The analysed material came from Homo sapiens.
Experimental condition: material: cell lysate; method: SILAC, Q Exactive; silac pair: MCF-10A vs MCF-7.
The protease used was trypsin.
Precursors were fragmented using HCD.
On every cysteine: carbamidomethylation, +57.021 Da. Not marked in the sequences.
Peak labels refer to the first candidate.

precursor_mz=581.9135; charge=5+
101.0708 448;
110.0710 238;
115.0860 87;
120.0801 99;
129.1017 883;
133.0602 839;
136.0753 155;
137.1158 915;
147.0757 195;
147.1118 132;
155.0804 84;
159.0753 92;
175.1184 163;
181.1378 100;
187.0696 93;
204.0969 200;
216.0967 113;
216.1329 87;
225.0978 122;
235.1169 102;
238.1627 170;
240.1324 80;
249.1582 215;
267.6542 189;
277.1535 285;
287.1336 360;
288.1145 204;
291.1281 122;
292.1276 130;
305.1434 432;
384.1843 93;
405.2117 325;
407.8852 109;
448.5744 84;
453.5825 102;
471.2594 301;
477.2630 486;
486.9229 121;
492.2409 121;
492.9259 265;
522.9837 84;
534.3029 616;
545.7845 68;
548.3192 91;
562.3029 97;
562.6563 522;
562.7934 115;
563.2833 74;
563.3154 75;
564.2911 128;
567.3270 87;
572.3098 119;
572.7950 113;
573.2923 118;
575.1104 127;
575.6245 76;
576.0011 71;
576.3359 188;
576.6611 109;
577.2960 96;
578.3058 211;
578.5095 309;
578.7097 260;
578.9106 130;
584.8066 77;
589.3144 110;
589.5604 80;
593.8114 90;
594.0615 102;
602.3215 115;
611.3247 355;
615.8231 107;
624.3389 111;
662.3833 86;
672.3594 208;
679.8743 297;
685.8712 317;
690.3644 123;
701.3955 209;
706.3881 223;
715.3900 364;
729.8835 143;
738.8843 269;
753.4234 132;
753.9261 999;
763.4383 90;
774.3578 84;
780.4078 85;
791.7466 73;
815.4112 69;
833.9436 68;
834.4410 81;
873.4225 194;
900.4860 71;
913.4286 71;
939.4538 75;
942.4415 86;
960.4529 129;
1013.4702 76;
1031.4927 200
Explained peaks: 110.0710 is immonium H, 120.0801 is immonium F, 136.0753 is immonium Y, 175.1184 is y1, 267.6542 is y4++, 277.1535 is b5-NH3++, 407.8852 is y10+++, 453.5825 is b11+++, 471.2594 is b4, 477.2630 is b12+++, 492.9259 is y13+++, 534.3029 is y4, 562.3029 is b15+++, 562.7934 is y9++, 578.3058 is y16+++, 578.5095 is parent-NH3^5, 578.7097 is parent-NH3^5 M+1, 578.9106 is parent-NH3^5 M+2, 602.3215 is y10-H2O++, 611.3247 is y10++, 615.8231 is b10++, 679.8743 is b11++, 690.3644 is y12++, 706.3881 is b12-H2O++, 715.3900 is b12++, 729.8835 is y13-H2O++, 738.8843 is y13++, 763.4383 is y6, 833.9436 is b15-H2O++, 834.4410 is b15-NH3++, 900.4860 is y7
Proposed sequence: KGREVYRHFGKAPGTPHSHTKPYVR - very likely
Precursor mass error: -2.1 ppm
Share of listed intensity explained: 34%
Cleavages seen: 12 of 24
Source protein: Large ribosomal subunit protein eL18 (RPL18, Q07020)
Precursor neutral mass: 2904.531 Da
Residues the ladder does not order: K1-E4, V5-F9, G14-T15, H17-S18, T20-K21, P22-V24